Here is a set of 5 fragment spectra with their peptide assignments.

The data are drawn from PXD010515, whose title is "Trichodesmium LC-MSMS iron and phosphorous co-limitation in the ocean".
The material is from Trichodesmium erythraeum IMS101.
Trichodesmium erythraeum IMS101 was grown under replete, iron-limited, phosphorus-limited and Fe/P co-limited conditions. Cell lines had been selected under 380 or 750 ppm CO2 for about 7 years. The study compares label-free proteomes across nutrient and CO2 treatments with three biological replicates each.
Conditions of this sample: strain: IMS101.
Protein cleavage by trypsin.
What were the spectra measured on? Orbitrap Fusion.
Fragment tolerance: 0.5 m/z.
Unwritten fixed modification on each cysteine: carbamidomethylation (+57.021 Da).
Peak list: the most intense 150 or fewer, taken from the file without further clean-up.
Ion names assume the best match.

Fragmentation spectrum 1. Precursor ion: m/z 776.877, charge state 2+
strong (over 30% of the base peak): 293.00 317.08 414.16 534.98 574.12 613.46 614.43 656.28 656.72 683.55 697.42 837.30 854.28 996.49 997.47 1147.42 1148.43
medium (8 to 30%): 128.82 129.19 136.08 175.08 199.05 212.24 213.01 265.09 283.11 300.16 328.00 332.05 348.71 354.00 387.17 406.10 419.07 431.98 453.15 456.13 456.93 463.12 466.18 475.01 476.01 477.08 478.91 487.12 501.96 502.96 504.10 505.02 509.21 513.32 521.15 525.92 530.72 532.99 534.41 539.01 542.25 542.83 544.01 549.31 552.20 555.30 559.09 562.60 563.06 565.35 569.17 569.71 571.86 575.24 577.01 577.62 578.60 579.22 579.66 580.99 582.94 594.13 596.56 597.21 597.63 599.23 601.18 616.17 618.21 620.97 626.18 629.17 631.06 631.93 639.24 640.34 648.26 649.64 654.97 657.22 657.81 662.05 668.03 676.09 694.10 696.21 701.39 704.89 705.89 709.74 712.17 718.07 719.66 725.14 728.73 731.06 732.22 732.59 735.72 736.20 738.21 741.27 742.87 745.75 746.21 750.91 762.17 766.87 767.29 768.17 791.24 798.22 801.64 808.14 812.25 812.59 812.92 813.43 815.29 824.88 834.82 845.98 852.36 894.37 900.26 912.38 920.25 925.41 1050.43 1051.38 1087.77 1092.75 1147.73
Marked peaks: 175.08 -> y1, 265.09 -> a2, 293.00 -> b2, 406.10 -> b3, 542.25 -> b5-H2O, 574.12 -> y11 2+, 599.23 -> b6-H2O, 736.20 -> y6, 837.30 -> y7, 1050.43 -> y10, 1051.38 -> y10 isotope, 1147.42 -> y11
Candidates:
1. YEIPGGVTETTTER 98%
Modifications: none
Residues whose order the peaks leave open: Y1-E2, G5-V7, E9-E13

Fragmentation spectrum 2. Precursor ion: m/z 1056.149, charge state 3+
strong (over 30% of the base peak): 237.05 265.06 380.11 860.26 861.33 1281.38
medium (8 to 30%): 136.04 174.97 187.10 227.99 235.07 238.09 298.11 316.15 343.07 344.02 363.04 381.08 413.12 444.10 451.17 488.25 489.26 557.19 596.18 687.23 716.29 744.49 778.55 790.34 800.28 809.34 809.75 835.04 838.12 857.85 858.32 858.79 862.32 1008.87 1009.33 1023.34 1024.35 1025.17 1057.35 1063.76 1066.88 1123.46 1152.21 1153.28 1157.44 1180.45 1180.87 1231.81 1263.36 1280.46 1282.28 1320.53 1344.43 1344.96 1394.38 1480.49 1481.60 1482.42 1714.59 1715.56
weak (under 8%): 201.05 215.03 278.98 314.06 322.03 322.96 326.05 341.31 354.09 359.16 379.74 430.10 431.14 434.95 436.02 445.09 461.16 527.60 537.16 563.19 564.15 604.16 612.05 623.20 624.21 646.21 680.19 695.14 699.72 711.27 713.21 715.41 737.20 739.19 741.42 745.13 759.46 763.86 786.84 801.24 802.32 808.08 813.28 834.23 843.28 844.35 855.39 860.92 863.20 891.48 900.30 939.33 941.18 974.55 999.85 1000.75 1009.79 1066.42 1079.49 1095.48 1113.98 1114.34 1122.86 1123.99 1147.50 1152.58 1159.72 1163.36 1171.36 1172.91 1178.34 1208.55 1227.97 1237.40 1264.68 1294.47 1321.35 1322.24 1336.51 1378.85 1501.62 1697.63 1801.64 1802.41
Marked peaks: 136.04 -> imm(Y), 174.97 -> y1, 227.99 -> y2-H2O, 237.05 -> a2, 265.06 -> b2, 359.16 -> y3, 380.11 -> b3, 381.08 -> b3 isotope, 451.17 -> a4, 461.16 -> b4-H2O, 488.25 -> y4, 695.14 -> b6, 790.34 -> b7-H2O, 800.28 -> y13-H2O 2+, 809.34 -> y13 2+, 843.28 -> y7-NH3, 858.32 -> y14 2+, 860.26 -> y7, 1009.33 -> y17 2+, 1023.34 -> y8, 1066.88 -> y18 2+, 1123.46 -> y19 2+, 1180.45 -> y20 2+, 1237.40 -> b11, 1263.36 -> y10-NH3, 1280.46 -> y10, 1344.96 -> y23 2+, 1394.38 -> y24 2+, 1480.49 -> y12, 1697.63 -> y14-NH3, 1714.59 -> y14, 1801.64 -> y15
Candidates:
1. TYDVTDINLDSQSPHSIQEYPCDELAR 99%
Modifications: only the fixed ones
Residues whose order the peaks leave open: T1-Y2, T5-D6, S16-I17, Q18-E19, P21-D23, L25-A26

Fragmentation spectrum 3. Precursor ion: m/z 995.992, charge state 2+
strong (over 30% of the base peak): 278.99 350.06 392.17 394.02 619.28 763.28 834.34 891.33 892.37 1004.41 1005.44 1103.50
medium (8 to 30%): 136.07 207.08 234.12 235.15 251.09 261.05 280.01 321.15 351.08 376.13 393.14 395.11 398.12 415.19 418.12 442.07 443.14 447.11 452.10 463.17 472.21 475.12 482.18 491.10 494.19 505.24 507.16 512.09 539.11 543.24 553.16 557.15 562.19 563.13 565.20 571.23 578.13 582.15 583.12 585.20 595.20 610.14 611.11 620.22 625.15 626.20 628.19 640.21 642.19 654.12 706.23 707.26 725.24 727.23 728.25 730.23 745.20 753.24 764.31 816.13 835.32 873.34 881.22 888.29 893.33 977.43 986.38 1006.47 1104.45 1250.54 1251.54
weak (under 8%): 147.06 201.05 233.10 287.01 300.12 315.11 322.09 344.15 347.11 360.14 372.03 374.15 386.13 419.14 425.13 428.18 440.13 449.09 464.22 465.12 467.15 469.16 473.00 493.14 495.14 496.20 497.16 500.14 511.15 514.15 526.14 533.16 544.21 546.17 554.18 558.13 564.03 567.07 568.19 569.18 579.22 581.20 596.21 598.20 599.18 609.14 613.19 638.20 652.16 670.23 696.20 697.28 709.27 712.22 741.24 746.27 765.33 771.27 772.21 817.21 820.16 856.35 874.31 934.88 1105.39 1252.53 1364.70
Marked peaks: 136.07 -> imm(Y), 147.06 -> y1, 207.08 -> a2, 234.12 -> y2, 321.15 -> y3, 350.06 -> b3, 374.15 -> y4-H2O, 392.17 -> y4, 393.14 -> y4 isotope, 505.24 -> y5, 562.19 -> y6, 563.13 -> y6 isotope, 610.14 -> b5-H2O, 619.28 -> y7, 620.22 -> y7 isotope, 628.19 -> b5, 706.23 -> y8, 707.26 -> y8 isotope, 741.24 -> b6, 763.28 -> y9, 764.31 -> y9 isotope, 834.34 -> y10, 835.32 -> y10 isotope, 873.34 -> y11-H2O, 888.29 -> b7, 891.33 -> y11, 892.37 -> y11 isotope, 1004.41 -> y12, 1005.44 -> y12 isotope, 1103.50 -> y13, 1104.45 -> y13 isotope, 1250.54 -> y14
Candidates:
1. AYDYDLFVIGAGSGGLASSK 98%
Modifications: none
Residues whose order the peaks leave open: A1-D3, Y4-D5

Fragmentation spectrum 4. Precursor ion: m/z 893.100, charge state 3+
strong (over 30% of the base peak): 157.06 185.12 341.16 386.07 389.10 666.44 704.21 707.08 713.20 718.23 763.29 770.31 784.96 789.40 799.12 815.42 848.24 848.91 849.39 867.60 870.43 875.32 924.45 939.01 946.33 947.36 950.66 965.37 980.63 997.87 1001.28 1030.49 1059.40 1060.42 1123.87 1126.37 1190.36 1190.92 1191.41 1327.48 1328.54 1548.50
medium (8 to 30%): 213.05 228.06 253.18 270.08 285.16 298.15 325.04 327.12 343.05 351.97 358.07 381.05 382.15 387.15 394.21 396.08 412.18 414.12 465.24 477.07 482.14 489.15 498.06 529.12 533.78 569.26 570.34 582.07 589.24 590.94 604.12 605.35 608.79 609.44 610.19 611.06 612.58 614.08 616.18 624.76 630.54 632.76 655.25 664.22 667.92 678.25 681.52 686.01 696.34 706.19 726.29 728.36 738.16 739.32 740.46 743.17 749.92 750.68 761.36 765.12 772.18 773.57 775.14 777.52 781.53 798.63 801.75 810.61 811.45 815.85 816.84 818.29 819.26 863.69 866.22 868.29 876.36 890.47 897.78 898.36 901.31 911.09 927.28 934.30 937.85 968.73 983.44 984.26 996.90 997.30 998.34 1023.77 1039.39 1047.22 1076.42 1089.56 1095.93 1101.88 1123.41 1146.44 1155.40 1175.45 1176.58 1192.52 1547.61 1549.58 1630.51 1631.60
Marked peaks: 157.06 -> a2 or y1-H2O, 185.12 -> b2, 270.08 -> a3, 298.15 -> b3, 386.07 -> y3, 664.22 -> y14 2+, 704.21 -> y7, 761.36 -> y8, 770.31 -> y25 3+, 818.29 -> y9, 848.24 -> y17 2+, 875.32 -> y10, 876.36 -> y10 isotope, 946.33 -> y11, 983.44 -> b12, 996.90 -> y21 2+, 1059.40 -> y12, 1060.42 -> y12 isotope, 1126.37 -> y24 2+, 1190.92 -> y26 2+, 1327.48 -> y14, 1328.54 -> y14 isotope, 1547.61 -> y16
Candidates:
1. IALAGTSAGAAVM[Oxidation]GYHMIAGGGSGSSPNR 98%
Modifications: oxidation on M13
Residues whose order the peaks leave open: I1-A2, T6-A8, G9-V12, G14-Y15, H16-M17, S23-S26, P27-R29

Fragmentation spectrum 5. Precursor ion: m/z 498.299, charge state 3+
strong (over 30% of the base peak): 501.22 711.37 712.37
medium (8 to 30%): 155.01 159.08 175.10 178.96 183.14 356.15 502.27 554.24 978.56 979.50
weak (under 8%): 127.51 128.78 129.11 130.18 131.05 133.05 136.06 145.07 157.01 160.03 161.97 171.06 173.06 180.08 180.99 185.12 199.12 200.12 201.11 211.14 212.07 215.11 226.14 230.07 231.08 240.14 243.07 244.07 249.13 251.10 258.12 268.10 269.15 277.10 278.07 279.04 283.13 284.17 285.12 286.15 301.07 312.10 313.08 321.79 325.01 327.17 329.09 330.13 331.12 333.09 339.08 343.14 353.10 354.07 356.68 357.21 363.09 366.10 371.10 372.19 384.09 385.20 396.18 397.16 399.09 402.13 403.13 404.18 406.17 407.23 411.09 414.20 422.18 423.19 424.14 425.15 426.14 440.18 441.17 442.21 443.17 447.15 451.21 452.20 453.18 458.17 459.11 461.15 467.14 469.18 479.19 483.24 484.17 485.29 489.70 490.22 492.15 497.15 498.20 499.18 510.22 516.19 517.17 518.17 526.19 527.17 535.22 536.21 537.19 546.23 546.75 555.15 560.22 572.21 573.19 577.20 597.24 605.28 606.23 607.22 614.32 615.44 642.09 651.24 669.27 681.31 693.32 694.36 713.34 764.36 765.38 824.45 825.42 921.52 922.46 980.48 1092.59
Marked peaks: 131.05 -> a2, 159.08 -> b2, 175.10 -> y1, 230.07 -> b3, 313.08 -> b4-H2O, 331.12 -> b4, 356.15 -> y6 2+, 384.09 -> b5-H2O, 385.20 -> b5-H2O isotope, 402.13 -> b5, 501.22 -> y4, 502.27 -> y4 isotope, 554.24 -> b7-H2O, 555.15 -> b7-H2O isotope, 572.21 -> b7, 614.32 -> y5, 615.44 -> y5 isotope, 711.37 -> y6, 712.37 -> y6 isotope, 824.45 -> y7, 921.52 -> y8, 922.46 -> y8 isotope, 978.56 -> y9
Candidates:
1. TGATAIGPIPLPTKR 99%
Modifications: none
Residues whose order the peaks leave open: T1-G2, P12-K14